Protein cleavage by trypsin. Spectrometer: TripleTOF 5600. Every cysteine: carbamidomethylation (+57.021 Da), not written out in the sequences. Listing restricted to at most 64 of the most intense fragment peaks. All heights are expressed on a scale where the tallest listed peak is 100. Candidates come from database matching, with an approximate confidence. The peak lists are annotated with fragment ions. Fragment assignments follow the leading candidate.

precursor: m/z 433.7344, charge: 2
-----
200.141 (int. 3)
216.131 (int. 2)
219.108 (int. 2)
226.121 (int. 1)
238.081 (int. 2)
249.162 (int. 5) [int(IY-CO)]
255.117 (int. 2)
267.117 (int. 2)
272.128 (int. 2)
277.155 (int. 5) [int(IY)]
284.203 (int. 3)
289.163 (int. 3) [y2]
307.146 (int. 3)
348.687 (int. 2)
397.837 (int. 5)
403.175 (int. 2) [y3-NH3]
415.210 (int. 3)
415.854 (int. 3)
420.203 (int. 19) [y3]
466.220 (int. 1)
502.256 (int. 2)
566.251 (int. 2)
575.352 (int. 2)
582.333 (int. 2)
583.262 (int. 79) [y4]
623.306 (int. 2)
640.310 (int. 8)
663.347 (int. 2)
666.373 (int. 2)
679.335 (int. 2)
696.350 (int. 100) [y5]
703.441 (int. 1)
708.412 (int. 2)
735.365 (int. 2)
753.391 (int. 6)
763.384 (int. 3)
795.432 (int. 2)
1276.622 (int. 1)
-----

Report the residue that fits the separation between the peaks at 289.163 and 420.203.
A residue mass of 131.040, that of methionine (M), matches the observed gap of 131.040.

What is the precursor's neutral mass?
Evaluating 2 × (m/z − 1.00728) gives 865.454 Da.

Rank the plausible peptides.
AVIYMNR - good